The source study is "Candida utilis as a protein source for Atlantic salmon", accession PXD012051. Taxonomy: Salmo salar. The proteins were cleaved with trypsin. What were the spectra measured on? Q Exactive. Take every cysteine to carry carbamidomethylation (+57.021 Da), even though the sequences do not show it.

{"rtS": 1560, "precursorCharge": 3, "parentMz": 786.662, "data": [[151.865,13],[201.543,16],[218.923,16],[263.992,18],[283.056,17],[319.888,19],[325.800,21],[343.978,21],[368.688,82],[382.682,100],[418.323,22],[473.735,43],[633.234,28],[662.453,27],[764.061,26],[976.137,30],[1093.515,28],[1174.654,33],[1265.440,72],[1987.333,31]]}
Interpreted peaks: 1265.440 (y10); 633.234 (y10(2+)); 382.682 (b7(2+)); 1093.515 (b10 +VTE); 473.735 (b9-H2O(2+))
Call: RVCPGGHVTEPCGCCPQCAR
Est. probability: 60%
Runners-up: something else (prob. 40%)
Neutral mass: 2356.964 Da